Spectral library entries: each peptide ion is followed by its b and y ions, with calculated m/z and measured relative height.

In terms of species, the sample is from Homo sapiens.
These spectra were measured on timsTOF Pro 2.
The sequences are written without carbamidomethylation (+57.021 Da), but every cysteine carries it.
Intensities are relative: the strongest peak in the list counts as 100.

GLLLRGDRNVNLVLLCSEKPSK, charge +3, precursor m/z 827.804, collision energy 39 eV
1) m/z=331.20; h=69; id=y3
2) m/z=459.29; h=64; id=y4
3) m/z=588.34; h=61; id=y5
4) m/z=661.39; h=100; id=b12^2
5) m/z=725.43; h=43; id=b7
6) m/z=824.01; h=85; id=b15^2
7) m/z=904.02; h=75; id=b16^2
8) m/z=1012.06; h=55; id=b18^2
9) m/z=1076.11; h=62; id=b19^2

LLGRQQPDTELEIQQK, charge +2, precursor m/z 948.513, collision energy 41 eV
1) m/z=403.23; h=100; id=y3
2) m/z=516.31; h=63; id=y4
3) m/z=696.42; h=90; id=b6
4) m/z=758.44; h=64; id=y6
5) m/z=988.53; h=60; id=y8
6) m/z=1009.54; h=18; id=b9
7) m/z=1138.59; h=90; id=b10
8) m/z=1493.80; h=66; id=b13

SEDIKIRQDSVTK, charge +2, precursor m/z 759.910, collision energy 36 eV
1) m/z=332.11; h=58; id=b3
2) m/z=549.29; h=79; id=y5
3) m/z=573.29; h=100; id=b5
4) m/z=842.47; h=84; id=b7
5) m/z=946.53; h=94; id=y8
6) m/z=1074.63; h=32; id=y9
7) m/z=1271.66; h=26; id=b11
8) m/z=1372.71; h=34; id=b12

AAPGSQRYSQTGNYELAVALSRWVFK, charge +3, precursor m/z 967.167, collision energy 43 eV
1) m/z=294.18; h=51; id=y2
2) m/z=645.39; h=17; id=y11^2
3) m/z=735.43; h=86; id=y5
4) m/z=805.86; h=83; id=b15^2
5) m/z=822.46; h=47; id=y6
6) m/z=862.41; h=88; id=b16^2
7) m/z=935.55; h=89; id=y7
8) m/z=1006.58; h=50; id=y8
9) m/z=1105.65; h=44; id=y9
10) m/z=1176.69; h=52; id=y10
11) m/z=1194.63; h=41; id=y20^2
12) m/z=1204.57; h=87; id=b12
13) m/z=1254.12; h=62; id=b23^2
14) m/z=1258.66; h=100; id=y21^2
15) m/z=1289.77; h=79; id=y11
16) m/z=1418.82; h=39; id=y12

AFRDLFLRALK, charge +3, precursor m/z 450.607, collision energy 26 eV
1) m/z=487.34; h=32; id=y4
2) m/z=490.24; h=50; id=b4
3) m/z=510.29; h=100; id=b8^2
4) m/z=600.42; h=40; id=y5
5) m/z=602.35; h=28; id=b10^2
6) m/z=603.32; h=26; id=b5
7) m/z=747.49; h=28; id=y6
8) m/z=750.39; h=46; id=b6

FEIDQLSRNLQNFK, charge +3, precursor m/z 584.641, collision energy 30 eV
1) m/z=277.12; h=72; id=b2
2) m/z=294.18; h=53; id=y2
3) m/z=408.22; h=28; id=y3
4) m/z=460.26; h=29; id=y7^2
5) m/z=495.26; h=46; id=b8^2
6) m/z=503.78; h=41; id=y8^2
7) m/z=505.23; h=7; id=b4
8) m/z=536.28; h=28; id=y4
9) m/z=552.28; h=41; id=b9^2
10) m/z=560.32; h=36; id=y9^2
11) m/z=624.35; h=53; id=y10^2
12) m/z=649.37; h=20; id=y5
13) m/z=672.85; h=18; id=b11^2
14) m/z=681.86; h=67; id=y11^2
15) m/z=738.40; h=100; id=y12^2
16) m/z=763.41; h=3; id=y6
17) m/z=802.92; h=64; id=y13^2
18) m/z=803.40; h=52; id=b13^2
19) m/z=919.51; h=23; id=y7
20) m/z=989.51; h=9; id=b8
21) m/z=1006.54; h=18; id=y8
22) m/z=1103.55; h=14; id=b9
23) m/z=1216.63; h=8; id=b10
24) m/z=1247.69; h=17; id=y10

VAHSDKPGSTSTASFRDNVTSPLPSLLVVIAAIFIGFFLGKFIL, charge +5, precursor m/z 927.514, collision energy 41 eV
1) m/z=520.35; h=62; id=y4
2) m/z=577.37; h=57; id=y5
3) m/z=837.52; h=53; id=y7
4) m/z=879.43; h=100; id=b9
5) m/z=1154.70; h=62; id=y10
6) m/z=1178.58; h=69; id=b23^2
7) m/z=1433.24; h=80; id=b28^2

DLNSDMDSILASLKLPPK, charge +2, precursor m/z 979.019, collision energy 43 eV
1) m/z=341.22; h=30; id=y3
2) m/z=545.22; h=83; id=b5
3) m/z=582.40; h=80; id=y5
4) m/z=676.26; h=100; id=b6
5) m/z=782.51; h=95; id=y7
6) m/z=791.29; h=49; id=b7
7) m/z=853.55; h=19; id=y8
8) m/z=966.63; h=24; id=y9
9) m/z=991.40; h=71; id=b9
10) m/z=1079.72; h=49; id=y10
11) m/z=1166.75; h=73; id=y11
12) m/z=1281.78; h=20; id=y12

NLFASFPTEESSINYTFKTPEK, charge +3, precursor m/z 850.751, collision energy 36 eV
1) m/z=228.13; h=43; id=b2
2) m/z=375.20; h=100; id=b3
3) m/z=375.21; h=30; id=y6^2
4) m/z=446.24; h=37; id=b4
5) m/z=935.96; h=15; id=y16^2
6) m/z=1009.49; h=34; id=y17^2
7) m/z=1053.01; h=44; id=y18^2
8) m/z=1088.53; h=44; id=y19^2
9) m/z=1089.52; h=35; id=b19^2
10) m/z=1162.06; h=51; id=y20^2

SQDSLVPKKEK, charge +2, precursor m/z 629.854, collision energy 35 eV
1) m/z=331.12; h=65; id=b3
2) m/z=404.25; h=30; id=y3
3) m/z=629.40; h=42; id=y5
4) m/z=630.31; h=55; id=b6
5) m/z=728.47; h=72; id=y6
6) m/z=841.55; h=100; id=y7
7) m/z=855.46; h=76; id=b8
8) m/z=928.58; h=19; id=y8
9) m/z=1043.61; h=42; id=y9
10) m/z=1112.59; h=7; id=b10